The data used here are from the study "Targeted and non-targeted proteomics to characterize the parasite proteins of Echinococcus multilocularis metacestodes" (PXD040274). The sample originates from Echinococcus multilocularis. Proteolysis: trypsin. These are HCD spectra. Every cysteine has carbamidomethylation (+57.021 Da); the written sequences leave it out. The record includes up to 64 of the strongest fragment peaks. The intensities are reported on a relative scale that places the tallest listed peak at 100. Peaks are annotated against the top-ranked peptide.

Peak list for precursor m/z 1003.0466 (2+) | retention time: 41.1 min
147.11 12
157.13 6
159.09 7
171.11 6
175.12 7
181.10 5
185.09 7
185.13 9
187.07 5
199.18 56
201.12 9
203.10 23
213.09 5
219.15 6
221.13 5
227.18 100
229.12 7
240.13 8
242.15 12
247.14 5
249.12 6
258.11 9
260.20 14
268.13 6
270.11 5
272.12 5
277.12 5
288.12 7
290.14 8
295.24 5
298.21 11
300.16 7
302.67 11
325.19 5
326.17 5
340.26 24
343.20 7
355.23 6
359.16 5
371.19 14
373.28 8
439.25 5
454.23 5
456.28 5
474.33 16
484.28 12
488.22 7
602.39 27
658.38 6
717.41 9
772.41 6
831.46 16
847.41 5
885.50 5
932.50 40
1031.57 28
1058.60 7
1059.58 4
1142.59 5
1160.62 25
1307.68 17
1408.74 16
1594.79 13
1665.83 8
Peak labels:
  147.11 y1
  260.20 y2
  373.28 y3
  474.33 y4
  602.39 y6
  717.41 y7
  831.46 y8
  932.50 y9
  1031.57 y10
  1160.62 y11
  1307.68 y12
  1408.74 y13
  1594.79 y15
  1665.83 y16
  227.18 b2
  340.26 b3
  199.18 a2
  157.13 LA-CO internal
  185.13 LA internal
  187.07 GE internal
  201.12 VT internal
  221.13 TF-CO internal
  229.12 EV internal
  242.15 LAG internal
  249.12 TF internal
  258.11 AGE internal
  270.11 GET-H2O internal
  277.12 FE internal
  288.12 GET internal
  298.21 LLA internal
  343.20 GATI internal
  355.23 LLAG internal
  359.16 AGET internal
  371.19 LAGE internal
Putative peptide: ILLAGETFEVTNDGATILK
Certainty: near certain
Lower-ranked matches: -
Modifications: none; Calculated monoisotopic mass: 2004.0779 Da; Precursor error: +0.4 ppm; Explained intensity: 74%; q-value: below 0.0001; Protein: T-complex protein 1 subunit beta (EmuJ_000702700, A0A068Y3Z8); Organism: Echinococcus multilocularis; Measured neutral mass: 2004.079 Da